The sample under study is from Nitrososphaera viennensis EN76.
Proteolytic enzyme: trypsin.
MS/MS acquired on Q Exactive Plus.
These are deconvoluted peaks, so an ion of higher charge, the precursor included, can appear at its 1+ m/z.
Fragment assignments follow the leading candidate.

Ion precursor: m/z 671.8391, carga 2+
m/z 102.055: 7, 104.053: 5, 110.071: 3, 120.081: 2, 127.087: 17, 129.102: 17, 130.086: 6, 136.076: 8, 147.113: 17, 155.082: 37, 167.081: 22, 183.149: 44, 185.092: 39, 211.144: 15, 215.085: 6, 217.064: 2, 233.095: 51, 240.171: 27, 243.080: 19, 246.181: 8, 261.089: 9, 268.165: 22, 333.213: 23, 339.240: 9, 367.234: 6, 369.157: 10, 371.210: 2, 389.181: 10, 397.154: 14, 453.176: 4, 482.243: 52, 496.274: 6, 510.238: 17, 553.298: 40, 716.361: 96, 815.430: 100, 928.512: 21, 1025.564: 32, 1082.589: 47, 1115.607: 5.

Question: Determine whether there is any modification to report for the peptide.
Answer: The answer is no.

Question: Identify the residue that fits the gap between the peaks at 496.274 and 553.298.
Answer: Observed 57.024, residue mass 57.021, matched to glycine (G).

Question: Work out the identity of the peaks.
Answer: 147.113 = y1; 246.181 = y2; 333.213 = y3; 496.274 = y4; 553.298 = y5; 716.361 = y6; 815.430 = y7; 928.512 = y8; 1025.564 = y9; 1082.589 = y10; 261.089 = b2; 129.102 = y1-18; 130.086 = y1-17; 243.080 = b2-18; 397.154 = b4-18; 510.238 = b5-18; 102.055 = a1; 233.095 = a2; 127.087 = internal GP-28; 155.082 = internal GP; 183.149 = internal PI-28; 211.144 = internal PI; 268.165 = internal GPI; 367.234 = internal GPIV; 104.053 = Imm-M; 136.076 = Imm-Y

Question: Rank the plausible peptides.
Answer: EMGPIVYGYSVK, probability 99%